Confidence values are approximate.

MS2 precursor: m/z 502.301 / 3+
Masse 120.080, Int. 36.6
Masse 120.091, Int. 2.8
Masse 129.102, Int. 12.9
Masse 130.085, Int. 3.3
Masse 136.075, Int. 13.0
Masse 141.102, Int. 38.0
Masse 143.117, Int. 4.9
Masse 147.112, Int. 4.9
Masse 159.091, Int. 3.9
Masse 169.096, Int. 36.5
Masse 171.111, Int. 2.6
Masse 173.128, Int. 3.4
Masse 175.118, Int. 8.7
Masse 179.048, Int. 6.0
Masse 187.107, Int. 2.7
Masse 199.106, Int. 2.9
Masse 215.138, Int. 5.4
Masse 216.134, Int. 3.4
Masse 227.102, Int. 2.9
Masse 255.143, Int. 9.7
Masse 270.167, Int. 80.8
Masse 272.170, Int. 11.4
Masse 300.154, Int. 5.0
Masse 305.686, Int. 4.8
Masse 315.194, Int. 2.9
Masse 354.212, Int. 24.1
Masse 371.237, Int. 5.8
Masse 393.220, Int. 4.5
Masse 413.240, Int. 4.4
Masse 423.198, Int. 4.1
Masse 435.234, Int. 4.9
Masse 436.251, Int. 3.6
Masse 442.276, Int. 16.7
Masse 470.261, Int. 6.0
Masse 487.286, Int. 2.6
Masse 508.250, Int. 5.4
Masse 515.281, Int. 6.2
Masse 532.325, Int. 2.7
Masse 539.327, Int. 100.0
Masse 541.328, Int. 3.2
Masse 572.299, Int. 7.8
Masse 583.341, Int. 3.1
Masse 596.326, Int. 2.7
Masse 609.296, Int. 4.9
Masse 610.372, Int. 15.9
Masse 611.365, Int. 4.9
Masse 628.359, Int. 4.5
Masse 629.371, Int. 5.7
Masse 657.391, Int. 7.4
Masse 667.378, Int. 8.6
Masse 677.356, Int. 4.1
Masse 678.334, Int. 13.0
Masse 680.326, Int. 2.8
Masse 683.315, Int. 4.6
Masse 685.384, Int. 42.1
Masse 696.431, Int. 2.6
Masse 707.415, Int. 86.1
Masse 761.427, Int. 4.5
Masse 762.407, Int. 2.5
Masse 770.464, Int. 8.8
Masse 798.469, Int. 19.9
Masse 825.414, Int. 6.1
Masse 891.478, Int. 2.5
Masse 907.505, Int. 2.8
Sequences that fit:
1. SKDALLGIPAPAVPR [99%]
PTMs: none | Molecular formula: C68H117N19O19 | Matched intensity: 70% | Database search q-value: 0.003 | Species: Caenorhabditis elegans | Measured neutral mass: 1503.881 Da
Ions assigned: 141.102 -> int. PA-CO; 143.117 -> int. LG-CO; 169.096 -> int. PA; 171.111 -> int. LG; 175.118 -> y_1; 199.106 -> b_2-NH3; 216.134 -> b_2; 255.143 -> y_2-NH3; 270.167 -> y_5++; 272.170 -> y_2; 300.154 -> int. DAL; 305.686 -> y_6++; 354.212 -> y_7++; 371.237 -> y_3; 413.240 -> int. DALL; 436.251 -> int. PAPAV; 442.276 -> y_4; 487.286 -> a_5; 515.281 -> b_5; 539.327 -> y_5; 628.359 -> b_6; 657.391 -> a_7; 667.378 -> b_7-H2O; 685.384 -> b_7; 707.415 -> y_7; 798.469 -> b_8

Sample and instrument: Sample source (organism): Caenorhabditis elegans. Sample conditions: material: embryos; treatment: heat stress (26 °C); extract: GFP-Trap immunoprecipitation. Proteins were cut into peptides with trypsin. Instrument and fragmentation method: Orbitrap Exploris 480, HCD.